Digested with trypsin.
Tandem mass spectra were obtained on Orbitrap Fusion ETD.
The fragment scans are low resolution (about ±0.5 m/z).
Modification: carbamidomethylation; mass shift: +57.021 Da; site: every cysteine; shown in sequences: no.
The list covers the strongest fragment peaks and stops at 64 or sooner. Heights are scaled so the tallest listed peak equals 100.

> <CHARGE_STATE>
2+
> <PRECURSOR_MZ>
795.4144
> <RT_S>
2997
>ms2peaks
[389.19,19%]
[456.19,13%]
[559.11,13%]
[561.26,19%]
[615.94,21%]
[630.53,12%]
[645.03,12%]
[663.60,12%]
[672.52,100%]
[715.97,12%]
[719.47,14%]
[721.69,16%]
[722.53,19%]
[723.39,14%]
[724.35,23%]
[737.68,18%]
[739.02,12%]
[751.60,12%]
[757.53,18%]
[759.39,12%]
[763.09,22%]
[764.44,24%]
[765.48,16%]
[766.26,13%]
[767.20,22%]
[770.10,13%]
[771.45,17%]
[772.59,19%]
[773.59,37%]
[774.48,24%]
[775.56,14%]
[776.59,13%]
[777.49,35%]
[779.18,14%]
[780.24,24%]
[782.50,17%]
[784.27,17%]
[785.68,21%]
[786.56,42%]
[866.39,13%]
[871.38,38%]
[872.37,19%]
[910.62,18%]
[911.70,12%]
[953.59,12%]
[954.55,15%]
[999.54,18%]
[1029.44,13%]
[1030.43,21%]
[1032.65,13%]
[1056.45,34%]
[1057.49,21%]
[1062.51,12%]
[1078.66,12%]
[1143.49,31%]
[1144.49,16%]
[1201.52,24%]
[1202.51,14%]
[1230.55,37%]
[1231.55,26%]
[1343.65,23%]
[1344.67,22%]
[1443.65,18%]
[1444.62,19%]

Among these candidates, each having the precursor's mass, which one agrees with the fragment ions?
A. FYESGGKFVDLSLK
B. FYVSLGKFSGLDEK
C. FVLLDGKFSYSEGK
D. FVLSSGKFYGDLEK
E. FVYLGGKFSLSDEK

Answer: D

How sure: 99%
Peak labels: 389.19: y3 | 561.26: y5 | 615.94: y11^2 | 672.52: y12^2 | 719.47: b7 | 724.35: y6 | 786.56: precursor-H2O^2 | 866.39: b8 | 871.38: y7 | 872.37: y7 13C | 999.54: y8 | 1029.44: b9 | 1056.45: y9 | 1057.49: y9 13C | 1143.49: y10 | 1144.49: y10 13C | 1201.52: b11 | 1202.51: b11 13C | 1230.55: y11 | 1231.55: y11 13C | 1343.65: y12 | 1344.67: y12 13C | 1443.65: b13 | 1444.62: b13 13C